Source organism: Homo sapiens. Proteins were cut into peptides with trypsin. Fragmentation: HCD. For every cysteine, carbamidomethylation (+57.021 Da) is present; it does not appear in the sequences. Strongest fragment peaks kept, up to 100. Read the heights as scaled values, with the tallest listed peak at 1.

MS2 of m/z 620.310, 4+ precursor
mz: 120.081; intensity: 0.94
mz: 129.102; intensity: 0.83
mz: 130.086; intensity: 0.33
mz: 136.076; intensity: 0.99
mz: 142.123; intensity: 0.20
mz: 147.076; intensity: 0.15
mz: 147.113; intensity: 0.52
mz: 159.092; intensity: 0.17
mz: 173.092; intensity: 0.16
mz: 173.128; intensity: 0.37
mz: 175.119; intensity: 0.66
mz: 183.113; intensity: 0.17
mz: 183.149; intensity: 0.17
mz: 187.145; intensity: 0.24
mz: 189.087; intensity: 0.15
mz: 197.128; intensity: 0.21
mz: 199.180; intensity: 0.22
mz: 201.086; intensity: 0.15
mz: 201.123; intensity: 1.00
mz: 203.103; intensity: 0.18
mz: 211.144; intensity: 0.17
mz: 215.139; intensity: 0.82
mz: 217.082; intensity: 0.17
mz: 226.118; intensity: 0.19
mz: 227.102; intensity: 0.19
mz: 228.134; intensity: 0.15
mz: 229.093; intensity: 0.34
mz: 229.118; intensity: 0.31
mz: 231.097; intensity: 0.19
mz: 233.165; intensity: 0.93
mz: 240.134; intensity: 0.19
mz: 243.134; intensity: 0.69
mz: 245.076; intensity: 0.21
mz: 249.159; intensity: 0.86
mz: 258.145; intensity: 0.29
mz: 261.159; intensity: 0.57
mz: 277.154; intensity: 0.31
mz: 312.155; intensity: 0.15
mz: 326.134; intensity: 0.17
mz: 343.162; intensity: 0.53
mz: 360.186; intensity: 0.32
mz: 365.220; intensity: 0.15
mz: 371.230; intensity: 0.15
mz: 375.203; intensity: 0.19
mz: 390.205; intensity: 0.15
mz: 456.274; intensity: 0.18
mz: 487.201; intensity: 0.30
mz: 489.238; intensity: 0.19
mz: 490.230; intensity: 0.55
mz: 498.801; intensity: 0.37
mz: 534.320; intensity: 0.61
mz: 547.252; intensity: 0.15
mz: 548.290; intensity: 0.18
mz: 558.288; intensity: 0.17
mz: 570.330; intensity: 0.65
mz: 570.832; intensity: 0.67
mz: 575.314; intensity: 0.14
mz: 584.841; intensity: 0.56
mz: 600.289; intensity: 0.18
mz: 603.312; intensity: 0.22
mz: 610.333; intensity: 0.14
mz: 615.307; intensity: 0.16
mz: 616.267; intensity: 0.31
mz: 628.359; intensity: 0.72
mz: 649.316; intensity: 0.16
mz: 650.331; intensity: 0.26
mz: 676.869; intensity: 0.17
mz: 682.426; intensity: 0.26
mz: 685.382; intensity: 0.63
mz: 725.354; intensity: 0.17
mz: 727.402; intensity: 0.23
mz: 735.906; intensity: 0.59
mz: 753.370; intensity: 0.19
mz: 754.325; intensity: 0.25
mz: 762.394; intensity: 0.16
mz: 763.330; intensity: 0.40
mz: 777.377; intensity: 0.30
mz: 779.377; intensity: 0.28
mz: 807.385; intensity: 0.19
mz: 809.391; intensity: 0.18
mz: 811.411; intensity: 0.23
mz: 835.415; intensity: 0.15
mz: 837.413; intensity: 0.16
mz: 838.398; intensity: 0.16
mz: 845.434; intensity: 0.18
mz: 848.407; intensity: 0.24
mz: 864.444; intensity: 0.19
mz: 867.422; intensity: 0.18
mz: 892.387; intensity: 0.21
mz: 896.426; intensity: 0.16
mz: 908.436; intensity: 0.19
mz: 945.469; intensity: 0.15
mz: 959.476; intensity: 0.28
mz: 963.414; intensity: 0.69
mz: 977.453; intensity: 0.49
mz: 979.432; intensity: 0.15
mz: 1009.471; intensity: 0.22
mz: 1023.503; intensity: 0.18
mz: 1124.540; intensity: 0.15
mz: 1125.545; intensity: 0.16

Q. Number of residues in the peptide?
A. The peptide is 23 residues long.

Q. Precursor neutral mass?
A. The expression (m/z − 1.00728) × 4 evaluates to 2477.211 Da.

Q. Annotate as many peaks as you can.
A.
175.12 → y1 +R
682.43 → y6
498.80 → y9(2+) +ASR
534.32 → y10(2+) +A
584.84 → y11(2+) +T
628.36 → y12(2+) +S
685.38 → y13(2+) +N
735.91 → y14(2+) +T
243.13 → b2 +LE
487.20 → b4 +ED
600.29 → b5 +I
676.87 → y13-NH3(2+)
215.14 → a2

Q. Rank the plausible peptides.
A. LEEDISSSM(ox)TNSTAASRPPVTLR
ID confidence: fairly confident, 90%

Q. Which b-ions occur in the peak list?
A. b2, b4 and b5.